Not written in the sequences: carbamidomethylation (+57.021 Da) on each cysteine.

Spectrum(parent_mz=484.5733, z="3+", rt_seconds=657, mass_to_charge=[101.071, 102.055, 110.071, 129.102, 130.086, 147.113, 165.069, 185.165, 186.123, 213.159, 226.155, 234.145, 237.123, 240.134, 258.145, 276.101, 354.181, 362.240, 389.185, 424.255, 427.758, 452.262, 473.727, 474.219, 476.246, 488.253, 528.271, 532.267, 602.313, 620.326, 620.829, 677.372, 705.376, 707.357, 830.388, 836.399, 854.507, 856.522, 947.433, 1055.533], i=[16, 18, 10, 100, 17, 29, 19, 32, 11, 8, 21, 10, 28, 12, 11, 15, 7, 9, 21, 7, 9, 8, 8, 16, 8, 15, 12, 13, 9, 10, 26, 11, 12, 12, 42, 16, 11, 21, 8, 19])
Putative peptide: M(ox)QLVQESEEKKS, probability 0.99
Precursor mass error: +0.5 ppm
Matched intensity: 31%
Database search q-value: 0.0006
Protein: Protein PIGBOS1 (PIGBOS1, A0A0B4J2F0)
Species: Homo sapiens
Order taken from the database: M1-Q2, K11-S12
Fragment annotation: {"101.071": "imm Q", "102.055": "imm E", "234.145": "y(2)", "276.101": "b(2)", "354.181": "y(6)^2", "362.240": "y(3)", "389.185": "b(3)", "424.255": "b(4)-CH4SO", "473.727": "y(8)-H2O^2", "474.219": "y(8)-NH3^2", "488.253": "b(4)", "532.267": "y(9)^2", "602.313": "y(5)-H2O", "620.326": "y(5)", "707.357": "y(6)", "836.399": "y(7)", "947.433": "y(8)-NH3"}

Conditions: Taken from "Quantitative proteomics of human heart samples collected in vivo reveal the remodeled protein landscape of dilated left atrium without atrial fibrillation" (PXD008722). Sample: Homo sapiens. Protease: trypsin. Precursors were fragmented using HCD; instrument: Q Exactive.